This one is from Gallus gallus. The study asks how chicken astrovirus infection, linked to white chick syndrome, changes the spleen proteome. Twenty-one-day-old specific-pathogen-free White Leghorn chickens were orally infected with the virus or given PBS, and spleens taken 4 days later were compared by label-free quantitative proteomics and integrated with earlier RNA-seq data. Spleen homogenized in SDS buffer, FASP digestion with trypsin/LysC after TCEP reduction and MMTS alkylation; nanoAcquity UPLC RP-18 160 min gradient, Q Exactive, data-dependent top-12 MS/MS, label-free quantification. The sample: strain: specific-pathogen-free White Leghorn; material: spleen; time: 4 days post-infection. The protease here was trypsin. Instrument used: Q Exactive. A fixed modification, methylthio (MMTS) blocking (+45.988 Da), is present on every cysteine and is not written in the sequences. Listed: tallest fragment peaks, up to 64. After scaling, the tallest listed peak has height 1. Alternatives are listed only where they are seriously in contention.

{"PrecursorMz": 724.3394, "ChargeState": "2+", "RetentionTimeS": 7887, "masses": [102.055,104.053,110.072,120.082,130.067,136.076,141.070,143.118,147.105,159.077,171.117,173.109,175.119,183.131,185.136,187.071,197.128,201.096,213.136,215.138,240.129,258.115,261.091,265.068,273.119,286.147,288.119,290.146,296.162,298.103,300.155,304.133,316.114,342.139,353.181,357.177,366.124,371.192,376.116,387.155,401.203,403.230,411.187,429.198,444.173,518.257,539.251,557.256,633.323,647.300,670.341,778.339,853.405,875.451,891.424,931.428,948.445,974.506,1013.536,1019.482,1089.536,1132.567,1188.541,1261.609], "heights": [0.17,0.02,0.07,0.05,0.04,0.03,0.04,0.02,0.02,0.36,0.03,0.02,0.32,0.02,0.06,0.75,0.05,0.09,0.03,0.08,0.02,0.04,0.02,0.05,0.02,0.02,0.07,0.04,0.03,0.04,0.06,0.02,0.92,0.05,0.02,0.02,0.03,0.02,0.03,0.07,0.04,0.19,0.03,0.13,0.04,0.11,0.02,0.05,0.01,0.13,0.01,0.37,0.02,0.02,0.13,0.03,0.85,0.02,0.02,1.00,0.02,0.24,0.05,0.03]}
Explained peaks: 175.119 is y1; 290.146 is y2; 403.230 is y3; 518.257 is y4; 647.300 is y5; 778.339 is y6; 891.424 is y7; 948.445 is y8; 1019.482 is y9; 1132.567 is y10; 1261.609 is y11; 187.071 is b2; 316.114 is b3; 429.198 is b4; 557.256 is b6; 670.341 is b7; 273.119 is y2-NH3; 298.103 is b3-H2O; 411.187 is b4-H2O; 539.251 is b6-H2O; 159.077 is a2; 288.119 is a3; 401.203 is a4; 261.091 is int. ME; 371.192 is int. EIAG; 376.116 is int. MED; 102.055 is imm E; 104.053 is imm M
Potential peptides: {"DAEIAGLMEDLDR": 0.99}
PTMs: none | Chemical formula: C59H98N16O24S | Precursor error: -1.3 ppm | Bonds covered: 11 of 12 | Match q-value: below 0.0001 | Protein match: Protein S100-A6 (S100A6, Q98953) | Location: 50-62 | Organism: Gallus gallus | Precursor neutral mass: 1446.664 Da | Order not fixed by the main ion series: D1-A2